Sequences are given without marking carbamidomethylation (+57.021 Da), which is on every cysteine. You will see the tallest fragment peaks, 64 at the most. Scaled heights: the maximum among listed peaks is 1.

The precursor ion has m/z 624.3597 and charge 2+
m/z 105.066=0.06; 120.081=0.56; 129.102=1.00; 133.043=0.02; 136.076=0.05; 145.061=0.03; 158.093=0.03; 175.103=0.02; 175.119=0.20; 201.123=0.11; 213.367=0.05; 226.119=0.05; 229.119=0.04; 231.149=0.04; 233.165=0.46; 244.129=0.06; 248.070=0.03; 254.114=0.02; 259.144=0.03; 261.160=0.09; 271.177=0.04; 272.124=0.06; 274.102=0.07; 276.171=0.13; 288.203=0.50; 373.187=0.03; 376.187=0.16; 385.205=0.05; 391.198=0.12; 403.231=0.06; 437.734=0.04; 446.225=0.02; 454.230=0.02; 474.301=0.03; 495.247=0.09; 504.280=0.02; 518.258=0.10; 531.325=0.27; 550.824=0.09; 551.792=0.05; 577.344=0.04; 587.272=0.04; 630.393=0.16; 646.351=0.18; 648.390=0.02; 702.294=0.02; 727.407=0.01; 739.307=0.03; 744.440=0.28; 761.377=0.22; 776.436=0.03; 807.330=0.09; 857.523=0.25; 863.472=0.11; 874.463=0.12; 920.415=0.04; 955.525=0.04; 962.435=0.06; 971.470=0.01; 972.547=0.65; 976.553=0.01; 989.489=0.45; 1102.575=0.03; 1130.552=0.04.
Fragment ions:
y(1) 175.119
y(2) 288.203
y(4) 474.301
y(5) 531.325
y(6) 630.393
y(7) 744.440
y(8) 857.523
y(9) 972.547
y(10)(2+) 550.824
b(2) 276.171
b(3) 391.198
b(4) 504.280
y(1)-NH3 158.093
y(2)-NH3 271.177
y(7)-NH3 727.407
y(9)-NH3 955.525
b(2)-NH3 259.144
b(3)-H2O 373.187
GS internal 145.061
DL-CO internal 201.123
DL internal 229.119
KD internal 244.129
imm F 120.081
Proposed peptides:
1. FKDLNVGSVIR (99%)
Modified residues: none
Cleavages seen: 9 of 10
Protein: Sushi, von Willebrand factor type A, EGF and pentraxin domain-containing protein 1 (DPMN_082738, A0A9D3Y9T2)
Organism: Dreissena polymorpha
Observed mass: 1246.705 Da
Looks chimeric with: FIDIDKDDLR (2+), giving b(2) 261.160, b(3) 376.187, y(3) 403.231, y(4) 518.258, y(5) 646.351, y(6) 761.377, y(7) 874.463, y(8) 989.489, y(9) 1102.575

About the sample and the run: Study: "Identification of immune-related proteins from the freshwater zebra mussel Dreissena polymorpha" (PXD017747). The sample under study is from Dreissena polymorpha. The enzyme used for digestion was trypsin. Analysis was carried out on Q Exactive HF.